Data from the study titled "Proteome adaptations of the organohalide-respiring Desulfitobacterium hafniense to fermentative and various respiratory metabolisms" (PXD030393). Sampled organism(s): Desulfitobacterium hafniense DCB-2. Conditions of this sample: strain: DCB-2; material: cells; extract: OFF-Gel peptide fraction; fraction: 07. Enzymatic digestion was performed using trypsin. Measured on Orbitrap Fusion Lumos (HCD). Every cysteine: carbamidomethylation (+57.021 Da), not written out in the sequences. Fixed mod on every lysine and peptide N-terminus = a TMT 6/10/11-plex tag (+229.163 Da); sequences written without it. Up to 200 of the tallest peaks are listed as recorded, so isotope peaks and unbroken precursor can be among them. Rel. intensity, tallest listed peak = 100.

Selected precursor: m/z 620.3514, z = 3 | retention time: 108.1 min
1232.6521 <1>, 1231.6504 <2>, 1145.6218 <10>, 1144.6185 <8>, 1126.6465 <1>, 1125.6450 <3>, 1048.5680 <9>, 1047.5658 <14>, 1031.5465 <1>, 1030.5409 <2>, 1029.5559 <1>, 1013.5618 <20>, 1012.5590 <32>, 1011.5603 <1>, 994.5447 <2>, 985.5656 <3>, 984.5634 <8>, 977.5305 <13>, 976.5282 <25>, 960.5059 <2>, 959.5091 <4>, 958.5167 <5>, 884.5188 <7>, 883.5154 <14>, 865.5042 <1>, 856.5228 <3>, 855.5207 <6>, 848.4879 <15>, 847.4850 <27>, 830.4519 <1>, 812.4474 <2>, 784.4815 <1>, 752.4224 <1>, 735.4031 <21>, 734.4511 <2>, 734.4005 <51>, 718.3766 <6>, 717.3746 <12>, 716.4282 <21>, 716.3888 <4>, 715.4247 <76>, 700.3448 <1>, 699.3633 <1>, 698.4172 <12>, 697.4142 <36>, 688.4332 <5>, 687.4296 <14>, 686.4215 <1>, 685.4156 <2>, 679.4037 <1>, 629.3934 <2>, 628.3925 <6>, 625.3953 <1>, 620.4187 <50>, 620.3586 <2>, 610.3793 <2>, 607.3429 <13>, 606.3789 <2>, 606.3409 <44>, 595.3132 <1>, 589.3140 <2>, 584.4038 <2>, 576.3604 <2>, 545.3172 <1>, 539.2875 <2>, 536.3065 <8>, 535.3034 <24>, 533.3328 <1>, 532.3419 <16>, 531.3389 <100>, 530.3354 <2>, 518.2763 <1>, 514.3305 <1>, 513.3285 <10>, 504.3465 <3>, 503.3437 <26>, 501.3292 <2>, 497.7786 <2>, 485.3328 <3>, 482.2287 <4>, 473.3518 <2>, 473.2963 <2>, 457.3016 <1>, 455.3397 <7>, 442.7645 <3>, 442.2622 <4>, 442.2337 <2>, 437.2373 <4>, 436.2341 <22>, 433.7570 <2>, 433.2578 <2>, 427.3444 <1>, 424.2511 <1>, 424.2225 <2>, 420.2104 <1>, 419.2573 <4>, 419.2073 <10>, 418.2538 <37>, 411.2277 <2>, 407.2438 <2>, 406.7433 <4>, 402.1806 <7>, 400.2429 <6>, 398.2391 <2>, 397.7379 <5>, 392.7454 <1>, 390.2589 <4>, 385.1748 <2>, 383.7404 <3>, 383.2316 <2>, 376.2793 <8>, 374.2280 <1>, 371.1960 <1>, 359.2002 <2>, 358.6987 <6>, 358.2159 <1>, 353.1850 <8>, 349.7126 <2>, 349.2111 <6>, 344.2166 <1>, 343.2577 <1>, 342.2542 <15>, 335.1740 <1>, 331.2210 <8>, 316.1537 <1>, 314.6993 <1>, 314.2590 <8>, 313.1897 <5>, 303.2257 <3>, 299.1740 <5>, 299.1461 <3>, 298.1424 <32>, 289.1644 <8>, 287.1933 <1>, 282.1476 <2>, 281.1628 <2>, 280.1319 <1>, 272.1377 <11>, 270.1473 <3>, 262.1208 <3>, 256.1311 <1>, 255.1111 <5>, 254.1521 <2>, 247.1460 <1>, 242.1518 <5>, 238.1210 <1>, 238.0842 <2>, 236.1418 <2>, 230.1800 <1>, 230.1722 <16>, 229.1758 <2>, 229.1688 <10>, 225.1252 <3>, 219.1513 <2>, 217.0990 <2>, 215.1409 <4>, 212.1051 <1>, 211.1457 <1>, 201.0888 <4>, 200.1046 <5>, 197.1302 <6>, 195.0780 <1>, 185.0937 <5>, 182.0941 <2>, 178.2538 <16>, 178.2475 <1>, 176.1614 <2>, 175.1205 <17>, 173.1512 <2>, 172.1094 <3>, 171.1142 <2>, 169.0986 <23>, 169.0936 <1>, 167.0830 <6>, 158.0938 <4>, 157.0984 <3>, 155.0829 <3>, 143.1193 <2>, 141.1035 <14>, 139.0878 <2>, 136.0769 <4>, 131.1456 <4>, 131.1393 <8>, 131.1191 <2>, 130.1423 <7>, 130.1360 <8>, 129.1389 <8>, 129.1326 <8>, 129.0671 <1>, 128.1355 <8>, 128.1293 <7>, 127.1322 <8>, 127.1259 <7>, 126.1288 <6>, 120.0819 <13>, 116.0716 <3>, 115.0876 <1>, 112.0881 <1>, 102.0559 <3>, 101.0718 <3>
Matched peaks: 175.1205 [y1], 289.1644 [y2], 436.2341 [y3], 535.3034 [y4], 606.3409 [y5], 734.4005 [y6], 847.4850 [y7], 424.2511 [y7^2], 976.5282 [y8], 1047.5658 [y9], 1144.6185 [y10], 1231.6504 [y11], 331.2210 [b1], 418.2538 [b2], 531.3389 [b3], 628.3925 [b4], 715.4247 [b5], 883.5154 [b7], 1012.5590 [b8], 1125.6450 [b9], 158.0938 [y1-NH3], 272.1377 [y2-NH3], 419.2073 [y3-NH3], 518.2763 [y4-NH3], 589.3140 [y5-NH3], 717.3746 [y6-NH3], 830.4519 [y7-NH3], 958.5167 [y8-H2O], 1029.5559 [y9-H2O], 1030.5409 [y9-NH3], 400.2429 [b2-H2O], 513.3285 [b3-H2O], 610.3793 [b4-H2O], 697.4142 [b5-H2O], 865.5042 [b7-H2O], 994.5447 [b8-H2O], 303.2257 [a1], 390.2589 [a2], 503.3437 [a3], 687.4296 [a5], 855.5207 [a7], 984.5634 [a8], 141.1035 [int(PA-CO)], 143.1193 [int(AV-CO)], 157.0984 [int(PS-CO)], 167.0830 [int(PS-H2O)], 169.0986 [int(PA)], 171.1142 [int(AV)], 172.1094 [int(QA-CO)], 185.0937 [int(PS)], 200.1046 [int(QA)], 201.0888 [int(AE)], 211.1457 [int(LP)], 219.1513 [int(VF-CO)], 238.1210 [int(SPA-H2O)], 242.1518 [int(IQ)], 247.1460 [int(VF)], 256.1311 [int(SPA)], 262.1208 [int(FN)], 280.1319 [int(PAE-H2O)], 282.1476 [int(PSP)], 298.1424 [int(PAE)], 299.1740 [int(QAV)], 313.1897 [int(IQA)], 353.1850 [int(PSPA)], 371.1960 [int(EIQ)], 385.1748 [int(SPAE)], 411.2277 [int(PAEI)], 442.2337 [int(AEIQ)], 482.2287 [int(PSPAE)], 539.2875 [int(PAEIQ)], 595.3132 [int(PSPAEI)], 101.0718 [immonium Q], 102.0559 [immonium E], 112.0881 [immonium R-NH3], 120.0819 [immonium F], 230.1722 [intact tag], 126.1288 [reporter ion], 127.1259 [reporter ion], 127.1322 [reporter ion], 128.1293 [reporter ion], 128.1355 [reporter ion], 129.1326 [reporter ion], 129.1389 [reporter ion], 130.1360 [reporter ion], 130.1423 [reporter ion], 131.1393 [reporter ion], 131.1456 [reporter ion], 299.1461 [int(PAE) isotope], 419.2573 [b2 isotope], 420.2104 [y3-NH3 isotope], 437.2373 [y3 isotope], 504.3465 [a3 isotope], 514.3305 [b3-H2O isotope], 532.3419 [b3 isotope], 536.3065 [y4 isotope], 607.3429 [y5 isotope], 629.3934 [b4 isotope], 688.4332 [a5 isotope], 698.4172 [b5-H2O isotope], 716.4282 [b5 isotope], 718.3766 [y6-NH3 isotope], 735.4031 [y6 isotope], 848.4879 [y7 isotope], 856.5228 [a7 isotope], 884.5188 [b7 isotope], 977.5305 [y8 isotope], 985.5656 [a8 isotope], 1013.5618 [b8 isotope], 1031.5465 [y9-NH3 isotope], 1048.5680 [y9 isotope], 1126.6465 [b9 isotope], 1145.6218 [y10 isotope], 1232.6521 [y11 isotope]
Top candidate: TSLPSPAEIQAVFNR
Confidence in the match: almost certain
Other candidates: none
Modified residues: only the fixed ones | Elemental formula: C80[13C]4H136N21[15N]O25 | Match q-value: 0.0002 | Source protein: DegV family protein (Dhaf_2816, B8FXC1) | Location: 68-82 | Organism: Desulfitobacterium hafniense | Measured neutral mass: 1858.032 Da